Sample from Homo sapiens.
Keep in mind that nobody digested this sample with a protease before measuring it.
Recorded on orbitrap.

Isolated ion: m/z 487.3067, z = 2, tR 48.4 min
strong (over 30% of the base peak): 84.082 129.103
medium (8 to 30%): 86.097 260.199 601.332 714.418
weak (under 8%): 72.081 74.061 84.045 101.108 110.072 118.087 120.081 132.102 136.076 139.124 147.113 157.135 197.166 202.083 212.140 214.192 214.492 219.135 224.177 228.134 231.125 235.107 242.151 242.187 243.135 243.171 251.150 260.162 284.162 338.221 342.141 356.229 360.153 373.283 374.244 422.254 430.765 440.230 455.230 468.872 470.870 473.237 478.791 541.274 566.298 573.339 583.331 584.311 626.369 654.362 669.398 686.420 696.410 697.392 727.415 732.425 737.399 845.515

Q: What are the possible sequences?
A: KINSSAIKL
Posterior probability: 99%
Competing matches: none

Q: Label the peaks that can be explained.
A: 84.082 [imm(K-NH3)], 86.097 [imm(L/I)], 101.108 [a(1)], 132.102 [y(1)], 214.192 [a(2)], 224.177 [b(2)-H2O], 242.187 [b(2)], 243.171 [y(2)-NH3], 260.199 [y(2)], 338.221 [b(3)-H2O], 356.229 [b(3)], 360.153 [int NSSA], 373.283 [y(3)], 478.791 [precursor-NH3++], 573.339 [a(6)], 584.311 [b(6)-NH3], 601.332 [b(6)], 686.420 [a(7)], 696.410 [b(7)-H2O], 697.392 [b(7)-NH3], 714.418 [b(7)], 732.425 [y(7)], 845.515 [y(8)]

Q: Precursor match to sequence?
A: Calc. m/z 487.3057, error +2.1 ppm.